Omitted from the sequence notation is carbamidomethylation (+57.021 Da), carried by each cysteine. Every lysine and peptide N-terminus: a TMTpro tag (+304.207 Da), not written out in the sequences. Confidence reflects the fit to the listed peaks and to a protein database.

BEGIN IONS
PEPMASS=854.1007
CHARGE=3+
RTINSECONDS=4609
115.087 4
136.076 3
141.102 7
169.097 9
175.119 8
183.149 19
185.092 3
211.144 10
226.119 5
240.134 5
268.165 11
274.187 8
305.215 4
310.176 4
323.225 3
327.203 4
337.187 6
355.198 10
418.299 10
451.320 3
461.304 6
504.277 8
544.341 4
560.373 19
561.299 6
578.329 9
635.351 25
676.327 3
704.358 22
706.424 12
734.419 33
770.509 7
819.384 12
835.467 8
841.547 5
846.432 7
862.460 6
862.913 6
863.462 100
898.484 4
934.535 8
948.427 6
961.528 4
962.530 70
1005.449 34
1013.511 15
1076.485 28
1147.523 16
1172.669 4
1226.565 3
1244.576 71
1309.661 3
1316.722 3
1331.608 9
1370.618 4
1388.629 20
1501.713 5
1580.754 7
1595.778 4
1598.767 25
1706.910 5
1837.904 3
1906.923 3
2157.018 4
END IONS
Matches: {"LCGVEVPLGSPAAGEDAETEVR": "confident, 99%"}
Explained intensity: 81%
Cleavages seen: 19 of 21
Protein: Sphingosine-1-phosphate phosphatase 1 (Sgpp1, F1LPB0)
Stretches of unproven order: A17-E18, T19-E20
Peak identities:
175.119  y1
274.187  y2
504.277  y4
704.358  y6
819.384  y7
948.427  y8
1005.449  y9
1076.485  y10
1147.523  y11
1244.576  y12
1331.608  y13
1388.629  y14
1501.713  y15
1598.767  y16
418.299  b1
578.329  b2
635.351  b3
734.419  b4
863.462  b5
962.530  b6
1172.669  b8
1316.722  b10
1226.565  y12-H2O
1370.618  y14-H2O
1580.754  y16-H2O
706.424  a4
835.467  a5
934.535  a6
141.102  int(PA-CO)
169.097  int(PA)
183.149  int(PL-CO)
185.092  int(SP)
211.144  int(PL)
240.134  int(PAA)
268.165  int(PLG)
355.198  int(PLGS)
305.215  cleaved tag

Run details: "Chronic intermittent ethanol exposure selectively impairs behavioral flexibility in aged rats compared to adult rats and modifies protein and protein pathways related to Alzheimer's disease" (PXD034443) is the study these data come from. The sample was obtained from Rattus norvegicus. Conditions of this sample: material: hippocampus; time: aged (70 weeks old at start); tmt mix: ethanol gavage and water gavage rats; fraction: 18. The protein sample was treated with trypsin for digestion. Acquired on Q Exactive HF.